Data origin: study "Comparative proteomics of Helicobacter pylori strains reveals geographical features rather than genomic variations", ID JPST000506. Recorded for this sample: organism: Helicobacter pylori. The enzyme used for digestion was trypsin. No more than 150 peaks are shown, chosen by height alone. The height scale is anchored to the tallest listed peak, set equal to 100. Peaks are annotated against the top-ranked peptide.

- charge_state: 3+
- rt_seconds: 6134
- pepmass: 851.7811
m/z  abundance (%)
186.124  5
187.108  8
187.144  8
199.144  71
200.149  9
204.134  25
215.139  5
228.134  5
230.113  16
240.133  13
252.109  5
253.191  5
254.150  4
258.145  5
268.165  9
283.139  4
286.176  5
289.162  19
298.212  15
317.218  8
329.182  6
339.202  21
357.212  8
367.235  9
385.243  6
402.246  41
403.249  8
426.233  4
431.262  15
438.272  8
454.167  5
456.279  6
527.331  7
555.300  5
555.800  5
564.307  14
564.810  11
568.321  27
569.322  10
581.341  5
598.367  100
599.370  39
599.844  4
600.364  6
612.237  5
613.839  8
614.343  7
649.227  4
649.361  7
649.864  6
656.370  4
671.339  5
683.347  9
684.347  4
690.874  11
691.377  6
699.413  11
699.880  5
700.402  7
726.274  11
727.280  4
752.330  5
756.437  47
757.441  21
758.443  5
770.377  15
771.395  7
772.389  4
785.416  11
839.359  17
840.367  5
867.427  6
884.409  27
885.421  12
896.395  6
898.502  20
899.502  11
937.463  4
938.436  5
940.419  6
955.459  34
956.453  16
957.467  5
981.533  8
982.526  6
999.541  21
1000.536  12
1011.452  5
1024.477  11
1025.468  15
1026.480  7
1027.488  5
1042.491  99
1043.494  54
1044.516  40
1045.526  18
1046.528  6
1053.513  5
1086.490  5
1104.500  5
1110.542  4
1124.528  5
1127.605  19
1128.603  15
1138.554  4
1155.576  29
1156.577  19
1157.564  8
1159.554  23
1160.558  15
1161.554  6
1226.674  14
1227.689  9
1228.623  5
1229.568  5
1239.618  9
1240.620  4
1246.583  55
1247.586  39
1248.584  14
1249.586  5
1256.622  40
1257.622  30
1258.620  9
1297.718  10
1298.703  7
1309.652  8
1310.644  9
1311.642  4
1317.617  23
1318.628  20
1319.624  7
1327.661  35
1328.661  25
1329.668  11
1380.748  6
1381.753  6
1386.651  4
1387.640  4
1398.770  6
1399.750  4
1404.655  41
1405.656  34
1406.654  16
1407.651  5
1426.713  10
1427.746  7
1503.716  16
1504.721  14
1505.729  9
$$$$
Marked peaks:
  204.134 y2
  317.218 y3
  431.262 y4
  568.321 y5
  683.347 y6
  770.377 y7
  955.459 y9
  1042.491 y10
  1155.576 y11
  1256.622 y12
  1327.661 y13
  186.124 b1
  527.331 b5
  656.370 b6
  785.416 b7
  898.502 b8
  999.541 b9
  1127.605 b10
  564.307 b10++
  1226.674 b11
  613.839 b11++
  1297.718 b12
  649.361 b12++
  1398.770 b13
  699.880 b13++
  187.108 y2-NH3
  938.436 y9-NH3
  1024.477 y10-H2O
  1025.468 y10-NH3
  1138.554 y11-NH3
  1309.652 y13-H2O
  1310.644 y13-NH3
  268.165 b2-NH3
  981.533 b9-H2O
  555.300 b10-H2O++
  1380.748 b13-H2O
  690.874 b13-H2O++
  1110.542 b21-NH3++
  187.144 int IT-CO
  215.139 int IT
  228.134 int QV
  230.113 int TQ
  240.133 int KE-H2O
  252.109 int HN
  258.145 int KE
  286.176 int ATI
  329.182 int TQV
  385.243 int VATI
  454.167 int NSDH
  555.800 b10-H2O++ 13C
  564.810 b10++ 13C
  569.322 y5 13C
  614.343 b11++ 13C
  649.864 b12++ 13C
  684.347 y6 13C
  691.377 b13-H2O++ 13C
  899.502 b8 13C
  1000.536 b9 13C
  1026.480 y10-NH3 13C
  1027.488 y10-NH3 13C2
  1043.494 y10 13C
  1128.603 b10 13C
  1156.577 y11 13C
  1257.622 y12 13C
  1258.620 y12 13C2
  1311.642 y13-NH3 13C
  1328.661 y13 13C
  1329.668 y13 13C2
  1381.753 b13-H2O 13C
Sequences that fit: {"(+57.02)-KVGGKEEITQVATISANSDHNIGK": "55%", "K(+57.02)VGGKEEITQVATISANSDHNIGK": "25%", "KVGGK(+57.02)EEITQVATISANSDHNIGK": "5%"}
Localization is not certain.
Protein: Chaperonin GroEL (groEL, P42383)
Residues: 136-159
Protein's organism: Helicobacter pylori